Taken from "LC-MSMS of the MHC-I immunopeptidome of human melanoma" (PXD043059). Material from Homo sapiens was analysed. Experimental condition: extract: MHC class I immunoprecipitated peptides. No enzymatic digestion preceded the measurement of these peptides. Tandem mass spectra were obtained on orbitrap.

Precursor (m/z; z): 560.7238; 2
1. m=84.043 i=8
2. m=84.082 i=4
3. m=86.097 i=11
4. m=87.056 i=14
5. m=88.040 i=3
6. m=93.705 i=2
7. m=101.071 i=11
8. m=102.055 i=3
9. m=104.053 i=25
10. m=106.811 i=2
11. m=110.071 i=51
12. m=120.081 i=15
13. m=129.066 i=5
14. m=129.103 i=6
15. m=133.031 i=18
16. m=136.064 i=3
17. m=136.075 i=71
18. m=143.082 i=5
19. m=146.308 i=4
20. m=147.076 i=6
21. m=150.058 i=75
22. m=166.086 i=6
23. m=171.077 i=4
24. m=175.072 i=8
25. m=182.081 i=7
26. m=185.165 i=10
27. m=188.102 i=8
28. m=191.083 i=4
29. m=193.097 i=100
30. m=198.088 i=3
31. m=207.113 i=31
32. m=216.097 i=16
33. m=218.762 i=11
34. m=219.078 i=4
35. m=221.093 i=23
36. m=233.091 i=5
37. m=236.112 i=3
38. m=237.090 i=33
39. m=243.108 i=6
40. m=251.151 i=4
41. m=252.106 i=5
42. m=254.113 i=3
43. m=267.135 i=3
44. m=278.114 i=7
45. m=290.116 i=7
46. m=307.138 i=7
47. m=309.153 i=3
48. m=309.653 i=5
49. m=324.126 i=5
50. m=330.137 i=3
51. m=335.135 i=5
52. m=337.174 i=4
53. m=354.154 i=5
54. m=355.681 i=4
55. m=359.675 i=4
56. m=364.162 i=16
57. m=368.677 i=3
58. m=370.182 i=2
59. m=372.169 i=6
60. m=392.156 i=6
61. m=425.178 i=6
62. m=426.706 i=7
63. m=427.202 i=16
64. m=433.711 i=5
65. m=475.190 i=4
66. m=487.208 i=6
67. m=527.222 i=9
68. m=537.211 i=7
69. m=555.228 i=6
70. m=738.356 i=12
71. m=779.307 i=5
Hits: {"GYGGGYGGQSSM": "99%"}
Calculated mass: 1119.4291 Da | Error: +3.5 ppm | Bond coverage: 7 of 11 | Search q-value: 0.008 | Precursor neutral mass: 1119.433 Da
Annotated peaks: 84.043 (imm Q-NH3) | 101.071 (imm Q) | 104.053 (imm M) | 136.075 (imm Y) | 147.076 (int. SS-CO) | 150.058 (y1) | 175.072 (int. SS) | 188.102 (int. QS-CO) | 193.097 (a2) | 198.088 (int. QS-H2O) | 216.097 (int. QS) | 219.078 (y2-H2O) | 221.093 (b2) | 237.090 (y2) | 243.108 (int. GGQ) | 278.114 (b3) | 307.138 (a4) | 324.126 (y3) | 335.135 (b4) | 364.162 (a5) | 392.156 (b5) | 537.211 (b6-H2O) | 779.307 (b9-H2O)